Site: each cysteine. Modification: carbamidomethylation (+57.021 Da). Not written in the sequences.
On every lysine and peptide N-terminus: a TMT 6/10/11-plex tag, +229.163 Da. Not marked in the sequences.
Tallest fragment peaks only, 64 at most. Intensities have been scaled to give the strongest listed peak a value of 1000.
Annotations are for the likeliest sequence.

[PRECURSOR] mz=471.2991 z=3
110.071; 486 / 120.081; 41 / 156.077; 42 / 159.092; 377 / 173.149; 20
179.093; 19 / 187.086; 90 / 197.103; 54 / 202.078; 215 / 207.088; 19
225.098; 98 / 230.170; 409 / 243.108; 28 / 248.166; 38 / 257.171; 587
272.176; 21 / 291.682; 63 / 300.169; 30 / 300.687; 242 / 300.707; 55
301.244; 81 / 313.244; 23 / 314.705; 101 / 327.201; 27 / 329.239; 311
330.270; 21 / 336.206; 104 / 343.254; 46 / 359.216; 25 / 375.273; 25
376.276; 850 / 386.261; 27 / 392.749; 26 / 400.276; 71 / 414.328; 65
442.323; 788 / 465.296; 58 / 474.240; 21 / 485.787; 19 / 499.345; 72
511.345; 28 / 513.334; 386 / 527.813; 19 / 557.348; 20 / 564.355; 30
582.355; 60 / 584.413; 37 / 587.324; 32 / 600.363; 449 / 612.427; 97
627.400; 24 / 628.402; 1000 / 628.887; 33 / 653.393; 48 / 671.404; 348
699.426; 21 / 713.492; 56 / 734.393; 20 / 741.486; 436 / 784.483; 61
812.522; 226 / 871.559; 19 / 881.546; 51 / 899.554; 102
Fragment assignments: 628.402 (b3), 376.276 (y1), 442.323 (b2), 257.171 (y2++), 110.071 (immonium H), 600.363 (y3), 741.486 (b4), 230.170 (whole tag), 513.334 (y2), 159.092 (immonium W), 671.404 (y4), 329.239 (b1), 300.687 (y3++), 812.522 (b5), 336.206 (y4++), 899.554 (b6), 225.098 (internal SH), 301.244 (a1), 414.328 (a2), 291.682 (y3-H2O++), 784.483 (y5), 582.355 (y3-H2O), 465.296 (p-H2O+++), 713.492 (a4), 197.103 (internal SH-CO), 881.546 (b6-H2O), 653.393 (y4-H2O), 300.169 (internal IW), 327.201 (y4-H2O++), 392.749 (y5++), 272.176 (internal IW-CO), 871.559 (a6), 207.088 (internal SH-H2O), 485.787 (y6++)
Putative peptide: VIWLASHK [0.99]
PTMs: only the fixed ones
Share of listed intensity explained: 86%
Bond coverage: 7 of 7
Neutral mass: 1410.875 Da

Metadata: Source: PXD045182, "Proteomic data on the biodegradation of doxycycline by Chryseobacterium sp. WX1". The sample analysed here came from Chryseobacterium sp. P567. Experimental condition: strain: WX1; material: cells; time: 24 h; medium: doxycycline degradation medium. enzyme=trypsin. The fragmentation method was HCD, and the measurements were made on Orbitrap Exploris 480.